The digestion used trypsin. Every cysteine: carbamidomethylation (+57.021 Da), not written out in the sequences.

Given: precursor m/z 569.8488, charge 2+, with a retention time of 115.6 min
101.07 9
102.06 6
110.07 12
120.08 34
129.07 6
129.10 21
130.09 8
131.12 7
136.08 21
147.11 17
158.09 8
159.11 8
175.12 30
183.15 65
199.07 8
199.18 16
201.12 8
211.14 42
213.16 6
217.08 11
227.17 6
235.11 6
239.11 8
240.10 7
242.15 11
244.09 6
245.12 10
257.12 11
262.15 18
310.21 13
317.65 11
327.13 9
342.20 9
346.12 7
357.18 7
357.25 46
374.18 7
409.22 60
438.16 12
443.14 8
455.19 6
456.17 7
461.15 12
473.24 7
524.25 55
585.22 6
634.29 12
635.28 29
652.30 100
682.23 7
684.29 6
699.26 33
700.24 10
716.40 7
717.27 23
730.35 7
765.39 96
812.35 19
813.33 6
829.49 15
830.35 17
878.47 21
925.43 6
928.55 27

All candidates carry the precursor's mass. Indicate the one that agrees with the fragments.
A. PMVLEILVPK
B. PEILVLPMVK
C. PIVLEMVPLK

Candidate C: PIVLEMVPLK. Series b and y, matched ions: 1 for A, 1 for B and 7 for C.

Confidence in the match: high, 99%
What each peak is:
147.11	y1
357.25	y3
716.40	y6
829.49	y7
928.55	y8
211.14	b2
310.21	b3
129.10	y1-H2O
130.09	y1-NH3
183.15	a2
342.20	internal-VLE
374.18	internal-LEM
473.24	internal-VLEM
102.06	immonium E